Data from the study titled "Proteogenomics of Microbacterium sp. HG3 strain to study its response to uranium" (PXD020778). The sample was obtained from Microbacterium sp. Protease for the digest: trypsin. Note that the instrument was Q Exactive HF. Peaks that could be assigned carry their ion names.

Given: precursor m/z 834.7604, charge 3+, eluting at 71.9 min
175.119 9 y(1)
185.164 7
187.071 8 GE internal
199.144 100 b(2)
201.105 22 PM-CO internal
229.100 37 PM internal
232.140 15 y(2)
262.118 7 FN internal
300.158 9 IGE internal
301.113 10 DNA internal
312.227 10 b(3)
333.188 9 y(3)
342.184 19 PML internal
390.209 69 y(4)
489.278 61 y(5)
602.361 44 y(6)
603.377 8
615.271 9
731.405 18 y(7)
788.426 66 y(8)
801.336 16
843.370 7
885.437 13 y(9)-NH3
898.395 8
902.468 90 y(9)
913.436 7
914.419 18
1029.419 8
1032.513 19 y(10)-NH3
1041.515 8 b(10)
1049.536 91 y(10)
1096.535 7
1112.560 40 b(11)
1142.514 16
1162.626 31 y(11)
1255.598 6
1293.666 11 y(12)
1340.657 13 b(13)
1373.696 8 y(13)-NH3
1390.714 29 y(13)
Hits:
- VVIGEGEKDNAPMLFNGEIVGTGR (secure, 99%)
Mods: none
Monoisotopic mass: 2501.2584 Da
Precursor mass error: +0.4 ppm
Explained intensity: 88%
Backbone bonds with an ion: 16 of 23
Order not fixed by the main ion series: G4-N10